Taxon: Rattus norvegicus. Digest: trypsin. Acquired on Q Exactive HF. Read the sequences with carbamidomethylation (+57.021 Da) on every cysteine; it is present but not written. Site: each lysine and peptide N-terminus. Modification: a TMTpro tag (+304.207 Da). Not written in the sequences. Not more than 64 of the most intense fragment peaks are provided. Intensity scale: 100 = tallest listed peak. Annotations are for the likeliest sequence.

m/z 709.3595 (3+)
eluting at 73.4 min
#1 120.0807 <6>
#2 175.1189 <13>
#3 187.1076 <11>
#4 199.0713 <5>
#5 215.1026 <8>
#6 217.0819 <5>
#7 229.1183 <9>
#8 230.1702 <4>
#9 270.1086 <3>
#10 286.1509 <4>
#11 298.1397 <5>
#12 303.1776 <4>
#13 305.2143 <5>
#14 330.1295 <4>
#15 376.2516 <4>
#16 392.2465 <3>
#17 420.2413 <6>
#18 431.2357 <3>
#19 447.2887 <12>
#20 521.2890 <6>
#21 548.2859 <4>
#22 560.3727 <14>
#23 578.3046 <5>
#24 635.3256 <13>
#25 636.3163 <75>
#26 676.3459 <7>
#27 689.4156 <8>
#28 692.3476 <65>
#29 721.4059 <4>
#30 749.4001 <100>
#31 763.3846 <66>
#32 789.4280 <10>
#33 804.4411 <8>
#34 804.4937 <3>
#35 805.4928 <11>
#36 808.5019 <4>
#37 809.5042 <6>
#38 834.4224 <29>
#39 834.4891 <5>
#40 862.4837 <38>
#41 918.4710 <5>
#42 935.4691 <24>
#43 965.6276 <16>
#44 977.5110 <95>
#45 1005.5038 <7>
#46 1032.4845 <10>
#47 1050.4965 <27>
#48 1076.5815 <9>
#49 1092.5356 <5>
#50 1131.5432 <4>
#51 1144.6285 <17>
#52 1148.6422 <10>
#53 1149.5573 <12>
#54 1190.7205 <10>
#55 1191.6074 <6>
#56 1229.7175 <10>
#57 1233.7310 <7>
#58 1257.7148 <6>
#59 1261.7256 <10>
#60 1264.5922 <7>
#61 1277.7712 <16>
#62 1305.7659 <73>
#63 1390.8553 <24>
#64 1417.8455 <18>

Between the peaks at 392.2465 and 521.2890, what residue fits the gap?
The separation is 129.0425, consistent with glutamate (E) at residue mass 129.0426.

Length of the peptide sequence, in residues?
A total of 17 residues.

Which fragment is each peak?
y1	175.12
y2	303.18
y3	431.24
y4	578.30
y5	635.33
y6	692.35
y7	763.38
y8	834.42
y9	935.47
y10	1050.50
y11	1149.56
y12	1264.59
b1	392.25
b2	521.29
b3	636.32
b4	749.40
b5	862.48
b6	977.51
b7	1076.58
b8	1191.61
y2-NH3	286.15
y10-H2O	1032.48
a4	721.41
a5	834.49
DV-CO internal	187.11
DT-H2O internal	199.07
DV internal	215.10
DT internal	217.08
DL internal	229.12
DVD internal	330.13
immonium F	120.08
whole tag	305.21

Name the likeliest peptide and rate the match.
SEDLLDVDTAAGGFQQR (almost certain, 99%)

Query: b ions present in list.
b1, b2, b3, b4, b5, b6, b7 and b8.

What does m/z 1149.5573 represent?
m/z 1149.5573 is assigned as y11, that is, the last 11 residues (VDTAAGGFQQR), charge 1+.

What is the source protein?
F-box only protein 3 (Fbxo3, D4ABP9), residues 171 to 187.

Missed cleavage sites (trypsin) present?
No.